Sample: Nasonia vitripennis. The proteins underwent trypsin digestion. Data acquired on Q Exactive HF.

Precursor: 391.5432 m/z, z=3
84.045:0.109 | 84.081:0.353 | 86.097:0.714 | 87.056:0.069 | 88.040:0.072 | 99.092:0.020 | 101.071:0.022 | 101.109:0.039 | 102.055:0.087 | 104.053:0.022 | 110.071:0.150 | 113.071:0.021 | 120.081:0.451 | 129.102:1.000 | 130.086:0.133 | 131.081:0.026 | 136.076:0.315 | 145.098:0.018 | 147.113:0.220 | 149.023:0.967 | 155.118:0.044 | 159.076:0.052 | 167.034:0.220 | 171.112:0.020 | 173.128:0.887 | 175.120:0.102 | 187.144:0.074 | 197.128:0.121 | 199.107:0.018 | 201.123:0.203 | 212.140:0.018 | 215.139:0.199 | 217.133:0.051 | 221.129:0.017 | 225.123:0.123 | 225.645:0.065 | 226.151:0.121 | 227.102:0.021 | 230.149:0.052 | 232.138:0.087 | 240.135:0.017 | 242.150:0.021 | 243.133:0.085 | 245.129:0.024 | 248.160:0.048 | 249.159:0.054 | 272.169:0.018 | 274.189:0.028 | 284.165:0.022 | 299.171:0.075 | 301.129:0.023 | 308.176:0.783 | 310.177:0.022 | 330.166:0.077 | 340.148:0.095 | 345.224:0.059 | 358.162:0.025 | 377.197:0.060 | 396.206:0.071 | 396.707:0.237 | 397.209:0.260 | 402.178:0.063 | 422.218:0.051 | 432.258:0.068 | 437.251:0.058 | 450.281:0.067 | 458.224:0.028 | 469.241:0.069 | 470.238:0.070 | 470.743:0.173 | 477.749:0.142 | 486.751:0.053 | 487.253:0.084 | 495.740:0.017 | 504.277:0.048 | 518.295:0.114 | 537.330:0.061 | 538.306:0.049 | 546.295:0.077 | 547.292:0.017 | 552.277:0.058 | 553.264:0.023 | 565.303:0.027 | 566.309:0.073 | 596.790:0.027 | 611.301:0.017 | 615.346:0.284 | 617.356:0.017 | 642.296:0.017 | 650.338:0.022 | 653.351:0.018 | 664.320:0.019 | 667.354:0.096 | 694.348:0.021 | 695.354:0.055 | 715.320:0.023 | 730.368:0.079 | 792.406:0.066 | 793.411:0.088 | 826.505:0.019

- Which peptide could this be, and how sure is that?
  SLELDPKNEK (99%)

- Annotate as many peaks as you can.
  84.045	Imm-E-H2O
84.081	Imm-K-NH3
86.097	Imm-L/I
87.056	Imm-N
88.040	Imm-D
101.109	Imm-K
102.055	Imm-E
129.102	y1-H2O
130.086	y1-NH3
147.113	y1
173.128	a2
201.123	b2
299.171	y5-H2O 2+
308.176	y5 2+
330.166	b3
340.148	int(ELD-H2O)
358.162	int(ELD)
469.241	int(PKNE)
477.749	y8-H2O 2+
486.751	y8 2+
518.295	y4
615.346	y5
730.368	y6

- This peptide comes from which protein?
  peptidylprolyl isomerase (A0A7M7Q270), residues 327 to 336; it is shared, with other genes numbering 1.

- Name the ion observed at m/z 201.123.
  m/z 201.123 is labelled b2, which refers to the first 2 residues (SL), charge 1+.

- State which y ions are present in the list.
  y1, y4, y5, y6 and y8.

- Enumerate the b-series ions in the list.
  b2 and b3.